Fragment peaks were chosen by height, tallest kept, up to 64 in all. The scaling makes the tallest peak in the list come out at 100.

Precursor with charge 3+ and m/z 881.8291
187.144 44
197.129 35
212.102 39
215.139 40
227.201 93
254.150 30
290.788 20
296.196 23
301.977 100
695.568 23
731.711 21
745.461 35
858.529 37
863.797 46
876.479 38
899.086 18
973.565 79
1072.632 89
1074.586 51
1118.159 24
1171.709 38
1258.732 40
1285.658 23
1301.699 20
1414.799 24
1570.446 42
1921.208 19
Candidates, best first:
1. LTGMAFRVPTPNVSVVDLTVRLEK isolated at M+1 (confidence 90%)
Mods: none | Explained intensity: 57% | Bonds covered: 10 of 23 | Measured neutral mass: 2642.465 Da (M+1 peak)
Peak labels:
a2	187.144
b2-H2O	197.129
int(PN)	212.102
b2	215.139
b3-H2O	254.150
y6	745.461
y7	858.529
b8	876.479
y8	973.565
y9	1072.632
b10	1074.586
y10	1171.709
y11	1258.732
b12	1285.658

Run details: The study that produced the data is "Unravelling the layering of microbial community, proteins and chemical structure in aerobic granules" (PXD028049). The sample: organism: microbial community (aerobic granular sludge); extract: cation exchange resin layer extraction, protein. Protein cleavage by trypsin. Data were collected on Q Exactive HF.